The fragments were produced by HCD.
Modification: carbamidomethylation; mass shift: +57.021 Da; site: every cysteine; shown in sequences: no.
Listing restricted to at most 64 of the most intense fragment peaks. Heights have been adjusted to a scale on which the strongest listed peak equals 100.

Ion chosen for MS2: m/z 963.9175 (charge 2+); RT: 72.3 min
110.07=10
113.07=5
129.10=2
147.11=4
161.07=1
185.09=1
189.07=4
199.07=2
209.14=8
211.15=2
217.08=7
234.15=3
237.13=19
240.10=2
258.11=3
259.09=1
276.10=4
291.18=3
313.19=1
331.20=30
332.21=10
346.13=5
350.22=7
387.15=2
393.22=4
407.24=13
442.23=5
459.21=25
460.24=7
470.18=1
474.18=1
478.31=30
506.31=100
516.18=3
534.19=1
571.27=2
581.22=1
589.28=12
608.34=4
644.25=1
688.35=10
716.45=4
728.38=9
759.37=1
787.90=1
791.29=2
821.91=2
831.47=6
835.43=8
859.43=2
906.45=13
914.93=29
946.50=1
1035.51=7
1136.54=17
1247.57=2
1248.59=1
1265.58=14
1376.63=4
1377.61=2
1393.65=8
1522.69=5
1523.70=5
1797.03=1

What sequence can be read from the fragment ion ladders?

The neutral mass of the precursor (m/z 963.9175, 2+) is 1925.820 Da.

y series | from C-terminus | start H2O + H+ (19.018):
y1 147.11: +128.09 = K
y2 234.15: +87.04 = S
y3 331.20: +97.05 = P
y4 460.24: +129.04 = E
y5 589.28: +129.04 = E
y6 688.35: +99.07 = V
y7 835.43: +147.08 = F
y8 906.45: +71.02 = A
y9 1035.51: +129.06 = E
y10 1136.54: +101.03 = T
y11 1265.58: +129.04 = E
y12 1393.65: +128.07 = Q
y13 1522.69: +129.04 = E
Last y -> MH+ (whole peptide): 404.14 = residues left unassigned

Reading from the N-terminal end, the b series starts at a proton (1.007):
b2 189.07: +188.06 = possibly G + M, or S + T (order not shown)
b3 276.10: +87.03 = S
b5 534.19: +258.09 = perhaps E + E
b7 791.29: +257.10 = possibly A + W, or C(+57.02) + P, or E + Q (order not shown)

Joining the ladders at b 276.10 and y 1522.69: 129.05 = E

Combined: <188.06>SEEQETEAFVEEPSK. These steps give only the mass of each gap.

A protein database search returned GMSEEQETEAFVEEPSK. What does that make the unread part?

188.06 Da is GM, whose residues add up to 188.062.
Total: 1925.820 Da calculated, 1925.820 Da from the precursor.

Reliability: confident, 99%
Fragment annotation: 129.10 = y1-H2O | 147.11 = y1 | 161.07 = a2 | 189.07 = b2 | 234.15 = y2 | 276.10 = b3 | 313.19 = y3-H2O | 331.20 = y3 | 346.13 = SEE internal | 442.23 = y4-H2O | 460.24 = y4 | 474.18 = SEEQ internal | 516.18 = b5-H2O | 534.19 = b5 | 571.27 = y5-H2O | 589.28 = y5 | 688.35 = y6 | 791.29 = b7 | 835.43 = y7 | 906.45 = y8 | 1035.51 = y9 | 1136.54 = y10 | 1247.57 = y11-H2O | 1265.58 = y11 | 1376.63 = y12-NH3 | 1393.65 = y12 | 1522.69 = y13 | 1523.70 = y13 M+1